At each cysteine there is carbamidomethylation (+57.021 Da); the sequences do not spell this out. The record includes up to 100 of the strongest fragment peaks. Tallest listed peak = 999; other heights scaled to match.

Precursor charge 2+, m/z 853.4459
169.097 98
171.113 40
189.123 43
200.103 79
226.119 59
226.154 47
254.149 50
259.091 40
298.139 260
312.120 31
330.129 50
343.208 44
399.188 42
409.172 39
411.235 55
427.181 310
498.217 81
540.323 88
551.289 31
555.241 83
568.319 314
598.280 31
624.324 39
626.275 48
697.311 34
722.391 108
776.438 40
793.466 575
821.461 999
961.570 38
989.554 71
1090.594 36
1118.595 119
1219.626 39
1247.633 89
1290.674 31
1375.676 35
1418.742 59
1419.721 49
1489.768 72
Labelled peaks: {"189.123": "y2", "343.208": "b3", "568.319": "b5", "722.391": "b7", "821.461": "b8", "989.554": "b10", "1118.595": "b11", "1247.633": "b12", "624.324": "b12++", "171.113": "y2-H2O", "551.289": "b5-NH3", "540.323": "a5", "793.466": "a8", "1090.594": "a11", "169.097": "internal PA", "200.103": "internal AGA", "226.119": "internal PQ", "254.149": "internal PGV", "259.091": "internal EE", "298.139": "internal PAE", "312.120": "internal AEE-H2O", "330.129": "internal AEE", "427.181": "internal PAEE", "498.217": "internal PAEEA", "555.241": "internal PAEEAG"}
Sequence: RVSPQPGVPAEEAGAAVA
How sure: high, 99%
Alternatives: none in contention
Modified residues: none
Molecular formula: C73H120N22O25
Calculated mass: 1704.8795 Da
Precursor error: -1.3 ppm
Bond coverage: 8 of 17
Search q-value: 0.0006
Measured neutral mass: 1704.877 Da

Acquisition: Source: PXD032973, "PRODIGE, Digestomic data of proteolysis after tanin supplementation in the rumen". The origin of the sample is Medicago x varia. The peptides were not produced by a protease digestion step.